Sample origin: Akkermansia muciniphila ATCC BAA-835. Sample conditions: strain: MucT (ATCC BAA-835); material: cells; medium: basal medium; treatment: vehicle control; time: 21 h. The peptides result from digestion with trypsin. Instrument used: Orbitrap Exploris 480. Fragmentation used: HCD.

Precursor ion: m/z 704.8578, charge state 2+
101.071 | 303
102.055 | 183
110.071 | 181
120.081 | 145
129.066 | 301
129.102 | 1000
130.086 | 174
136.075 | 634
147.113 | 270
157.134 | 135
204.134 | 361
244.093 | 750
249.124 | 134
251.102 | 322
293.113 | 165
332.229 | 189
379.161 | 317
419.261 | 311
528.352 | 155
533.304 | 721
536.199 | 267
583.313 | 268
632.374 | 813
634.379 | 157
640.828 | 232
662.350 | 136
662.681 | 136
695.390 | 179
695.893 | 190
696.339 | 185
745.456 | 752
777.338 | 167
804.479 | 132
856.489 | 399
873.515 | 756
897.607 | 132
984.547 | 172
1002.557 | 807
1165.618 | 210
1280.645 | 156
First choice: GADYEQLVNSKGK, firm, 99%
Modifications: none
Chemical formula: C60H97N17O22
Monoisotopic mass: 1407.6994 Da
Intensity explained: 81%
From protein: Beta-hexosaminidase Amuc_2136 (Amuc_2136, B2UPR7)
Location: 55-67
Protein's organism: Akkermansia muciniphila
Specificity: one end was not made by the enzyme
Residues the ladder does not order: G1-A2
Ion assignments:
101.071 | 303 <a2>
102.055 | 183 <immonium E>
110.071 | 181 <none>
120.081 | 145 <none>
129.066 | 301 <b2>
129.102 | 1000 <y1-H2O>
130.086 | 174 <y1-NH3>
136.075 | 634 <immonium Y>
147.113 | 270 <y1>
157.134 | 135 <none>
204.134 | 361 <y2>
244.093 | 750 <b3>
249.124 | 134 <none>
251.102 | 322 <none>
293.113 | 165 <int YE>
332.229 | 189 <y3>
379.161 | 317 <none>
419.261 | 311 <y4>
528.352 | 155 <none>
533.304 | 721 <y5>
536.199 | 267 <b5>
583.313 | 268 <y10²⁺>
632.374 | 813 <y6>
634.379 | 157 <none>
640.828 | 232 <y11²⁺>
662.350 | 136 <none>
662.681 | 136 <none>
695.390 | 179 <none>
695.893 | 190 <none>
696.339 | 185 <precursor-NH3²⁺>
745.456 | 752 <y7>
777.338 | 167 <b7>
804.479 | 132 <none>
856.489 | 399 <y8-NH3>
873.515 | 756 <y8>
897.607 | 132 <none>
984.547 | 172 <y9-H2O>
1002.557 | 807 <y9>
1165.618 | 210 <y10>
1280.645 | 156 <y11>